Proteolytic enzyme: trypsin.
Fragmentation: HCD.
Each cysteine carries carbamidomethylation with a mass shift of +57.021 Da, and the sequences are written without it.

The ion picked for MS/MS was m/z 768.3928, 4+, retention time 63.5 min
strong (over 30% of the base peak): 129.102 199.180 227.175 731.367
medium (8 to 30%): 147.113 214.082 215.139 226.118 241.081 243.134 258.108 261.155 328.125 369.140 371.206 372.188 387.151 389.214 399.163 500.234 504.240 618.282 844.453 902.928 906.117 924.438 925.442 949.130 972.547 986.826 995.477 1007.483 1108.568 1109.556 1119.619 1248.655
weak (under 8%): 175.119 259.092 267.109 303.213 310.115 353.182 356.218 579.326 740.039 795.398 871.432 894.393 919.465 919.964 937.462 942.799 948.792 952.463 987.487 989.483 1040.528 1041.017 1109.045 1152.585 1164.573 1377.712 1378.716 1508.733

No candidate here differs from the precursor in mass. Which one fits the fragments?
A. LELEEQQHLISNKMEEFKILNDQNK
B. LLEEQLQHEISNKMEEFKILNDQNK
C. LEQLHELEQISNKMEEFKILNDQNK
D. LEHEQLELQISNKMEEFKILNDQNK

B, peptide LLEEQLQHEISNKMEEFKILNDQNK. Matched ions (b and y): 17 for A, 19 for B, 15 for C and 15 for D.

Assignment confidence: 99%
Matched peaks: 129.10 y_1-H2O; 147.11 y_1; 199.18 a_2; 215.14 LE-CO internal; 227.18 b_2; 241.08 EE-H2O internal; 243.13 LE internal; 258.11 EQ internal; 259.09 EE internal; 261.16 y_2; 267.11 HE internal; 356.22 b_3; 369.14 EEQ-H2O internal; 371.21 y_3-H2O; 372.19 y_3-NH3; 387.15 EEQ internal; 389.21 y_3; 500.23 LEEQ internal; 504.24 y_4; 618.28 y_5; 731.37 y_6; 844.45 y_7; 919.47 y_15^2; 919.96 y_15^2+i; 937.46 b_23^3; 948.79 y_23^3; 949.13 y_23^3+i; 972.55 y_8; 1040.53 y_17^2; 1041.02 b_17-H2O^2; 1109.05 y_18^2; 1109.56 y_18^2+i; 1119.62 y_9; 1164.57 y_19-NH3^2; 1248.66 y_10; 1377.71 y_11; 1378.72 y_11+i; 1508.73 y_12